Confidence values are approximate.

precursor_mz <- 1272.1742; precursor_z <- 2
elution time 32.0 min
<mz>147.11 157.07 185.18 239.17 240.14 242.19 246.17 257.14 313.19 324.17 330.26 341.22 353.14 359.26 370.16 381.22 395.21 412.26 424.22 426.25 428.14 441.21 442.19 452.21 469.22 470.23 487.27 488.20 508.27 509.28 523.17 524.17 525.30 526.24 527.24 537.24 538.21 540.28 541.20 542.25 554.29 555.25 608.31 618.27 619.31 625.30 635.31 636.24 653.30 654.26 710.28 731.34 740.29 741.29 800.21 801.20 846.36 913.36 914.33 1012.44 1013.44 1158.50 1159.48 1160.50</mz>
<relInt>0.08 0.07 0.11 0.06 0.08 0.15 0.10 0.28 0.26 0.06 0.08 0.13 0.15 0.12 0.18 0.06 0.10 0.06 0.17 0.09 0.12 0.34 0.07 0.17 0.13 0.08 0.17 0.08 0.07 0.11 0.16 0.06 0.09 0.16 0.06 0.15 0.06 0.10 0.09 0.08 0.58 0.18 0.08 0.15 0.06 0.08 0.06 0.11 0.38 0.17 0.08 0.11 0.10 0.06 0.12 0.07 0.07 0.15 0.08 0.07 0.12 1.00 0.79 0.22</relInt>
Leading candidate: ALQQLVSSGESTALPSQDLMQIVK
Match probability: 0.99
Could also be: n/a
Mods: none | Error: +1.0 ppm | Intensity explained: 64% | Bonds covered: 15 of 23 | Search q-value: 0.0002 | Protein's organism: Drosophila melanogaster | Precursor neutral mass: 2542.334 Da
Peaks accounted for:
m/z 1158.50: y10
m/z 1159.48: y10 iso1
m/z 554.29: b5
m/z 653.30: b6
m/z 441.21: b4
m/z 313.19: b3
m/z 555.25: b5 iso1
m/z 654.26: b6 iso1
m/z 487.27: y4
m/z 424.22: b4-NH3
m/z 526.24: a5
m/z 537.24: b5-NH3
m/z 618.27: y5
m/z 341.22: y3-H2O
m/z 469.22: y4-H2O
m/z 1013.44: b10
m/z 359.26: y3
m/z 731.34: y6
m/z 636.24: b6-NH3
m/z 185.18: b2
m/z 740.29: b7
m/z 246.17: y2
m/z 625.30: a6
m/z 147.11: y1
m/z 846.36: y7
m/z 442.19: b4 iso1
m/z 157.07: a2
m/z 741.29: b7 iso1
m/z 635.31: b6-H2O
m/z 619.31: y5 iso1
m/z 538.21: b5-NH3 iso1

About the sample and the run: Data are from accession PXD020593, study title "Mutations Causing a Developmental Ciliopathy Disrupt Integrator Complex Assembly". Species listed for the study: Drosophila melanogaster and Homo sapiens. The enzyme used for digestion was trypsin. Measured on Orbitrap Fusion. The fragment scans are low resolution (about ±0.5 m/z).